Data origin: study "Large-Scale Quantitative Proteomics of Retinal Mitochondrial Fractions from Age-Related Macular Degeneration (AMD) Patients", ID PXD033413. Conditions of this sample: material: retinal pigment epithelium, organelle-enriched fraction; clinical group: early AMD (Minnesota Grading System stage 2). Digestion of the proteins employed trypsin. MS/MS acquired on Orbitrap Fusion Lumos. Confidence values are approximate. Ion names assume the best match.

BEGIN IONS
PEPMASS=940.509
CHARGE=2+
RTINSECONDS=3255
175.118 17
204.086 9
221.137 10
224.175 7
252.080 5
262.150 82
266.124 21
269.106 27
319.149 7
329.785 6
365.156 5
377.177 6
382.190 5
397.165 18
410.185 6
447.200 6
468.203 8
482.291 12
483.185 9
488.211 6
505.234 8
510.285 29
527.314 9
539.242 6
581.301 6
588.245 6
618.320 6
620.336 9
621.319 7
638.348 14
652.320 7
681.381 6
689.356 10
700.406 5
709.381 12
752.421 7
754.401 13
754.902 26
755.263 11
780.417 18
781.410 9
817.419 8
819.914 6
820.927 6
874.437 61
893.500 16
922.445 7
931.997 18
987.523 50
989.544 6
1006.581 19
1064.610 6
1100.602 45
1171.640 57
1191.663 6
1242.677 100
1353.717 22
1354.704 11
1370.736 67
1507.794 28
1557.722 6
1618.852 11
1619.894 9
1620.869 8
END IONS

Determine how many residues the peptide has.
17 residues.

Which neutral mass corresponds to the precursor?
That works out to 1879.003 Da: (m/z − 1.00728) × 2.

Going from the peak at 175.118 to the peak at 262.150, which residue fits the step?
The step is 87.032; serine (S) has residue mass 87.032 and matches it.

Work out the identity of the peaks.
175.12: y1, 224.18: b2-H2O, 262.15: y2, 266.12: int(HQ), 269.11: int(MH), 377.18: y3, 382.19: int(LMH), 397.17: int(MHQ), 468.20: int(MHQA), 482.29: a4, 488.21: y4-NH3, 505.23: y4, 510.29: b4, 618.32: y5, 620.34: b5-H2O, 621.32: b5-NH3, 638.35: b5, 681.38: a6, 689.36: y6, 709.38: b6, 752.42: b14^2+, 754.40: y14^2+, 780.42: b7, 817.42: y7, 819.91: y15^2+, 874.44: y8, 893.50: b8, 932.00: precursor-NH3^2+, 987.52: y9, 1006.58: b9, 1100.60: y10, 1171.64: y11, 1191.66: b11, 1242.68: y12, 1353.72: y13-NH3, 1370.74: y13, 1507.79: y14

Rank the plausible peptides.
KLMHQAALLGQALQDSR
Conf.: 99%
Other possibilities: none in contention

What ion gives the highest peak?
The peak at m/z 1242.677 comes from y12, that is, the last 12 residues (AALLGQALQDSR), charge 1+.

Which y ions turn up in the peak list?
y1, y2, y3, y4, y5, y6, y7, y8, y9, y10, y11, y12, y13, y14 and y15.

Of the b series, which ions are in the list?
b4, b5, b6, b7, b8, b9, b11 and b14.

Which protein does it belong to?
Thioredoxin reductase 1, cytoplasmic (TXNRD1, Q16881), residues 218 to 234.